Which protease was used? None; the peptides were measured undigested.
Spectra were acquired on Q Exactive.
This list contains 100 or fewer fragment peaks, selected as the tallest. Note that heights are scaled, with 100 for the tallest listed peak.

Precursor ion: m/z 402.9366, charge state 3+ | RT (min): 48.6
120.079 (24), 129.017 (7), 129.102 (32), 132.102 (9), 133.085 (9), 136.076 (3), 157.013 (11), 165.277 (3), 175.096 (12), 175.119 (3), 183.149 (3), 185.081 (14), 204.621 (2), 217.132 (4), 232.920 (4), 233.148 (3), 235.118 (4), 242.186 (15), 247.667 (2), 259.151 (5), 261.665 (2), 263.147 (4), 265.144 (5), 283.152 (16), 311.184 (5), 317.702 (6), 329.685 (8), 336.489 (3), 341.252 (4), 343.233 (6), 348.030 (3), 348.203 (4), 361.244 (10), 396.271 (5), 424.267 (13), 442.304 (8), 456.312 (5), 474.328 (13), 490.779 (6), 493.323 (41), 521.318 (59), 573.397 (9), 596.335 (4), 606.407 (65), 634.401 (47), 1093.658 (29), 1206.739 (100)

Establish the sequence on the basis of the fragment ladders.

Precursor (3+) at m/z 402.9366: neutral mass 1205.788 Da.

y fragments, read from the C-terminus, starting with one water and one proton (19.018):
y1 132.102: +113.084 = L/I
y2 233.148: +101.046 = T
y3 361.244: +128.096 = K
y4 474.328: +113.084 = L/I
y5 573.397: +99.069 = V
Gap from the last y ion to MH+: 633.40 = a stretch that the mass alone does not identify

b series | from N-terminus | start H+ (1.007):
b ion 311.184: +310.177 = a stretch that the mass alone does not identify
b ion 424.267: +113.083 = L/I
b ion 521.318: +97.051 = P
b ion 634.401: +113.083 = L/I

From these steps alone: <gap 310.177>LPLVLKTL. Leu and Ile weigh the same, so both are written L.

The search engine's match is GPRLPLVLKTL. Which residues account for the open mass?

310.177 Da is GPR, whose residues add up to 310.175.
Its calculated mass is 1205.786 Da, and the precursor gives 1205.788.

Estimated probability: 99%
Identified fragments:
m/z 132.10: y(1)
m/z 233.15: y(2)
m/z 361.24: y(3)
m/z 474.33: y(4)
m/z 573.40: y(5)
m/z 311.18: b(3)
m/z 424.27: b(4)
m/z 521.32: b(5)
m/z 634.40: b(6)
m/z 317.70: b(6) 2+
m/z 343.23: y(3)-H2O
m/z 456.31: y(4)-H2O
m/z 396.27: a(4)
m/z 493.32: a(5)
m/z 606.41: a(6)
m/z 341.25: internal-VLK
m/z 442.30: internal-VLKT